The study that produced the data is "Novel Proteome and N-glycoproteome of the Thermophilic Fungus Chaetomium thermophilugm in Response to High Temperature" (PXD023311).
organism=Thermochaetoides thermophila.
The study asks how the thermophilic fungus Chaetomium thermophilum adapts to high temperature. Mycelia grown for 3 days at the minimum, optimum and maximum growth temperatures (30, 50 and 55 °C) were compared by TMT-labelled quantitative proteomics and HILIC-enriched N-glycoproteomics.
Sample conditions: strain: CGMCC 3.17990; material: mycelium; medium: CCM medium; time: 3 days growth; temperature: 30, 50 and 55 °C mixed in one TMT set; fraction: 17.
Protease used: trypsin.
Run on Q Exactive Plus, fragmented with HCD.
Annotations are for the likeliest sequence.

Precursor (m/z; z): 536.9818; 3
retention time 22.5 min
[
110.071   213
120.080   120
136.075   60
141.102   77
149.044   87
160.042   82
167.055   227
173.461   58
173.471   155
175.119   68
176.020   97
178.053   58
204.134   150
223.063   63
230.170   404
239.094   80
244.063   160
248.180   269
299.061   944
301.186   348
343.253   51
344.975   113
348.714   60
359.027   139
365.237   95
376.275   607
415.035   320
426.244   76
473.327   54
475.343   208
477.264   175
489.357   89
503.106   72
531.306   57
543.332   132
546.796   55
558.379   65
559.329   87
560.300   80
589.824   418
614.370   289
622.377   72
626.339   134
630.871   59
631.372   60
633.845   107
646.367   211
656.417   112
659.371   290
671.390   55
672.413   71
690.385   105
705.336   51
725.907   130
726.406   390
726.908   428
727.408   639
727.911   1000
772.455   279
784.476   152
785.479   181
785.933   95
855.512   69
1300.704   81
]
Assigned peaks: 376.275 (y1), 489.357 (y2), 477.264 (y6++), 633.845 (y9++), 343.253 (b1), 656.417 (b4), 784.476 (b5), 531.306 (precursor-NH3+++), 230.170 (intact tag)
Likeliest peptide: (tmt)-LALEQENALK(tmt) with a sodium ion in place of a proton (+21.982 Da); the site is not settled (45%)
Observed mass: 1607.924 Da